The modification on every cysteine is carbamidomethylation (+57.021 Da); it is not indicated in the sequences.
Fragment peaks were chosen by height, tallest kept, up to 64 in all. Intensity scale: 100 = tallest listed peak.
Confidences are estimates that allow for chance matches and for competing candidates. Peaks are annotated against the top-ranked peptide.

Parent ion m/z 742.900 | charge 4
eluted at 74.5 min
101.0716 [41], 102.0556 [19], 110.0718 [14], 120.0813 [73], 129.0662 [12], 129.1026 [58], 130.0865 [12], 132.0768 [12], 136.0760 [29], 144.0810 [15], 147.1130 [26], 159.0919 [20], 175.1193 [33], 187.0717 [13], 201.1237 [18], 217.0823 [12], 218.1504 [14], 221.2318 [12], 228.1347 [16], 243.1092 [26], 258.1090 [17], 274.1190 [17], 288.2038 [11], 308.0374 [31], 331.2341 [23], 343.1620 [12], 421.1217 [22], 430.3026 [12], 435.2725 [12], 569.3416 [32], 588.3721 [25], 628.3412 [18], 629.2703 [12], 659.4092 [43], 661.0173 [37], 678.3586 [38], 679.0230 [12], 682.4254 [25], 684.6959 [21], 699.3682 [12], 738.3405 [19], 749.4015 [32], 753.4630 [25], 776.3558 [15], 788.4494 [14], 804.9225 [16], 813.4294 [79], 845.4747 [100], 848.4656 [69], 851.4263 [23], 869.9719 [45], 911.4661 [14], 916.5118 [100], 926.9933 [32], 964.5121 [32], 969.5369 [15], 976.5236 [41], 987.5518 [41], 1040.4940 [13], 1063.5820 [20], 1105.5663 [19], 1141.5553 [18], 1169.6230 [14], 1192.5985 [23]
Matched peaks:
- y1 +K, 147.11
- y2 +A, 218.15
- y3 +L, 331.23
- y4 +V, 430.30
- y6 +SA, 588.37
- y7 +A, 659.41
- y8 +E, 788.45
- y9 +G, 845.47
- y10 +A, 916.51
- y11 +A, 987.55
- y19^2, 964.51
- b5, 569.34
- b6 +L, 682.43
- b7 +A, 753.46
- b9 +SE, 969.54
- b11 +AE, 1169.62
- b14^2 +KAE, 749.40
- b15^2 +Q, 813.43
- b16^2 +I, 869.97
- b17^2 +N, 926.99
- b18^3 +Q, 661.02
- b19^3 +A, 684.70
- y1-18, 129.10
- y1-17, 130.09
- y2-17, 201.12
- b15-17^2, 804.92
- int. AG, 129.07
- int. GE, 187.07
- int. SE, 217.08
- int. IN, 228.13
- int. NQ, 243.11
- int. EQ, 258.11
- imm Q, 101.07
- imm E, 102.06
Shortlist: {"KQAQILASEAEKAEQINQAAGEASAVLAK as its M+1 isotope": "probable, 90%"}
Matched intensity: 61%
Backbone bonds with an ion: 20 of 28
Protein: Stomatin-like protein 2, mitochondrial (STOML2, Q9UJZ1)
Residues: 222-250
Organism: Homo sapiens
Residues the ladder does not order: K1-I5, S8-E9, K12-E14, S24-A25

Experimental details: The biological source of the sample is Homo sapiens. Experimental condition: material: bladder tissue; method: LC-MS/MS, Q Exactive HF. Proteolysis: trypsin. Spectra were acquired by HCD fragmentation.